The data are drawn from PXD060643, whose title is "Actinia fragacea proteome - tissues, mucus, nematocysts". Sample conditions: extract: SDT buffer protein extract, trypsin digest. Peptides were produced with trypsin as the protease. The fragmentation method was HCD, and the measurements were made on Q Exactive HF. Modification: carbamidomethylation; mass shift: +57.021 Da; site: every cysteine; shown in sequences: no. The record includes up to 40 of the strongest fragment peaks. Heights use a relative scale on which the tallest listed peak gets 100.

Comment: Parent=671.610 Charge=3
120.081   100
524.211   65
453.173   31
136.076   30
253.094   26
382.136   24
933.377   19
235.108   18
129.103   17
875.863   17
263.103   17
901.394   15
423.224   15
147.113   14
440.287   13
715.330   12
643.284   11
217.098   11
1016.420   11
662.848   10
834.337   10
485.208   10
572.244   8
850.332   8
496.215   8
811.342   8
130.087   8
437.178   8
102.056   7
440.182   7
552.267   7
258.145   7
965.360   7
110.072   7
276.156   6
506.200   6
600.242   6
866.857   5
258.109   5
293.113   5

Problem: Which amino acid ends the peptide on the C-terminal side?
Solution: It is lysine (K).

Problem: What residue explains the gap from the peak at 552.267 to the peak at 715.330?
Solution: Difference 163.063, in line with tyrosine (Y) (residue mass 163.063).

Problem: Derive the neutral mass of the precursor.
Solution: Multiplying (m/z − 1.00728) by 3 gives a neutral mass of 2011.808 Da.

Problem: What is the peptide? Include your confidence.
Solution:
* FDEGRNDYDGEYEFEK: 99%

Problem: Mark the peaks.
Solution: 102.056 (E immonium) | 120.081 (F immonium) | 129.103 (y1-H2O) | 130.087 (y1-NH3) | 136.076 (Y immonium) | 147.113 (y1) | 235.108 (a2) | 258.145 (y2-H2O) | 263.103 (b2) | 276.156 (y2) | 293.113 (int. EY) | 423.224 (y3) | 440.182 (int. YEF) | 552.267 (y4) | 715.330 (y5) | 811.342 (y13^2) | 834.337 (b7) | 866.857 (y14-H2O^2) | 875.863 (y14^2) | 901.394 (y7) | 933.377 (y15^2) | 1016.420 (y8)

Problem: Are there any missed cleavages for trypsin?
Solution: The count is 1, after R5.

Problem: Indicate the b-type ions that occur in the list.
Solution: b2 and b7.

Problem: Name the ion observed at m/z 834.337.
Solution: m/z 834.337, ion b7, the first 7 residues (FDEGRND), charge 1+.